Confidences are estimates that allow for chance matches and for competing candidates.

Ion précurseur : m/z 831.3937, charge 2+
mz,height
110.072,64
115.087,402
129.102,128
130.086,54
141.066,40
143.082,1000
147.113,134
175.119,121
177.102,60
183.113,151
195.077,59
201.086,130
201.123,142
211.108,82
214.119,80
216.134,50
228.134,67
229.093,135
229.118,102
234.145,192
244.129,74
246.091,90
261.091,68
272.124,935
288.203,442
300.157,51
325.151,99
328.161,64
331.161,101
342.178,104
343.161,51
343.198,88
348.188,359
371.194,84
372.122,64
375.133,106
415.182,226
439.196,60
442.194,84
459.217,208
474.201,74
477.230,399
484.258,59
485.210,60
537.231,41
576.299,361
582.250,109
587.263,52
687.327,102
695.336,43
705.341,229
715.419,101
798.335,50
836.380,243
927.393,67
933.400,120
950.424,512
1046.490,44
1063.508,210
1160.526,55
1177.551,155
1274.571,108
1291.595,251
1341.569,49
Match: AAEVNNLNMEVENSK - 0.99
Calculated monoisotopic mass: 1660.7726 Da | Mass error: +0.1 ppm | Intensity explained: 82% | Backbone bonds with an ion: 13 of 14 | Stretches of unproven order: none
Peak assignments: y1 +K = 147.113; y2 +S = 234.145; y3 +N = 348.188; y4 +E = 477.230; y5 +V = 576.299; y6 +E = 705.341; y7 +M = 836.380; y8 +N = 950.424; y9 +L = 1063.508; y10 +N = 1177.551; y11 +N = 1291.595; b2 +AA = 143.082; b3 +E = 272.124; b4 +V = 371.194; y1-H2O = 129.102; y1-NH3 = 130.086; y2-H2O = 216.134; y3-NH3 = 331.161; y4-H2O = 459.217; y6-H2O = 687.327; y8-NH3 = 933.400; y9-NH3 = 1046.490; y10-NH3 = 1160.526; y11-NH3 = 1274.571; b6-NH3 = 582.250; b7-NH3 = 695.336; a2 = 115.087; a3 = 244.129; a4 = 343.198; internal AE = 201.086; internal EV-CO = 201.123; internal EV-H2O = 211.108; internal VN = 214.119; internal NL = 228.134; internal NN = 229.093; internal EV = 229.118; internal NM = 246.091; internal ME = 261.091; internal AEV = 300.157; internal EVN-H2O = 325.151; internal VNN = 328.161; internal NNL = 342.178; internal EVN = 343.161; internal NME = 375.133; internal NMEV = 474.201

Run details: The study covers Spodoptera frugiperda and Trichoplusia ni. Experimental condition: strain: Sf21; material: cells; extract: tryptic peptides, high pH reversed-phase prefractionated; method: MaxQuant Andromeda peak list, HCD FTMS. Digestion enzyme: trypsin. Where isotope peaks gave a fragment's charge, it was converted to its singly charged m/z.